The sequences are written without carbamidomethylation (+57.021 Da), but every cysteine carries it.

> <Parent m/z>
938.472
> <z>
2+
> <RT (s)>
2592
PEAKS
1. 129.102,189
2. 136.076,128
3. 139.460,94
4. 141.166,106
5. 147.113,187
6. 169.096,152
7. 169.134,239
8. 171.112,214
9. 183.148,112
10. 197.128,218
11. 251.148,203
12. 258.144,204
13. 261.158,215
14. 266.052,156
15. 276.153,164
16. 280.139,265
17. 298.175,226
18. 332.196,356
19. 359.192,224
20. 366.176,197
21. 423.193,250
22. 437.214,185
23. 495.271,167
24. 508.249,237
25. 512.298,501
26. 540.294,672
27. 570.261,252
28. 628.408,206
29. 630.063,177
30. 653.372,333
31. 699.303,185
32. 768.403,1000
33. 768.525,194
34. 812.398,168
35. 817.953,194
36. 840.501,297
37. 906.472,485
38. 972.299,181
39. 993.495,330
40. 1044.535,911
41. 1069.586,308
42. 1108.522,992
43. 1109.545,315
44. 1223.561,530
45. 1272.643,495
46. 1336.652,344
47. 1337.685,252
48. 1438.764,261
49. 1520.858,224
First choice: LFAAHLDPQALEFM[Oxidation]EK
Match confidence: near certain
Modified residues: oxidation on M14
Elemental formula: C86H130N20O25S
Share of listed intensity explained: 66%
Cleavages seen: 11 of 15
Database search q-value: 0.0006
Protein: Putative glycolate oxidase, subunit GlcD (HMP0721_1530, E6MHP5)
Organism: Pseudoramibacter alactolyticus
Order taken from the database: L1-F2, A4-H5, P8-A10
Ions assigned: y(1) (147.113), y(2) (276.153), y(3) (423.193), y(4) (570.261), y(5) (699.303), y(6) (812.398), y(9) (1108.522), y(10) (1223.561), y(11) (1336.652), b(2) (261.158), b(3) (332.196), b(5) (540.294), b(6) (653.372), b(7) (768.403), y(1)-H2O (129.102), y(2)-H2O (258.144), y(3)-CH4SO (359.192), y(9)-CH4SO (1044.535), y(11)-CH4SO (1272.643), a(5) (512.298), prec-CH4SO^2 (906.472), int. HL (251.148), int. AAH (280.139), int. HLD (366.176), int. AHLD (437.214)

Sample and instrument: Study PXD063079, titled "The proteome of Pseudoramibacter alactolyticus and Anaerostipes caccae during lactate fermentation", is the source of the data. Species in the dataset: Anaerostipes caccae and Pseudoramibacter alactolyticus. Sample conditions: material: cells; time: mid-exponential phase. Digested with trypsin. Run on Q Exactive, fragmented with HCD.